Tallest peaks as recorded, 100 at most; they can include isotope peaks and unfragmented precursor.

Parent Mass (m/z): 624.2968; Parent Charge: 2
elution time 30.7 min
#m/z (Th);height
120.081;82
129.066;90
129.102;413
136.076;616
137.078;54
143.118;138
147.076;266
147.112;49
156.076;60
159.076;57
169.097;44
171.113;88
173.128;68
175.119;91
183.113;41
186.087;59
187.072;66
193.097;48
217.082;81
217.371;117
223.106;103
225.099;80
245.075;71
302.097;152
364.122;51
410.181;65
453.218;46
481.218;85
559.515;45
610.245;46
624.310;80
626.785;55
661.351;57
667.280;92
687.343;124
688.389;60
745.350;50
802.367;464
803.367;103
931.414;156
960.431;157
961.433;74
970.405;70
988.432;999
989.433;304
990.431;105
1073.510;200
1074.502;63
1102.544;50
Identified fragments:
147.076  y2 +GA
129.066  b2 +AG
687.343  b7
802.367  b8 +D
931.414  b9 +E
988.432  b10 +G
960.431  a10
302.097  internal-DEG
803.367  b8+i
961.433  a10+i
989.433  b10+i
990.431  b10+2i
Proposed peptide: AGDRTSVDEGIGA
Match confidence: secure, 99%
Other candidates: -
Mods: none; Calculated mass: 1246.5790 Da; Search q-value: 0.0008; Protein: Hydrophobin (NFIA_099820, A1DBV6); Neutral mass: 1246.579 Da; Stretches of unproven order: A1-G2, D3-V7, G12-A13

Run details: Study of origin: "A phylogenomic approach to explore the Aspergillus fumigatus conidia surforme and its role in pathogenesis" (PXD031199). Recorded for this sample: material: conidial surface peptides (trypsin shaving); medium: potato dextrose agar. Digestion was done with trypsin. These spectra were measured on Q Exactive HF.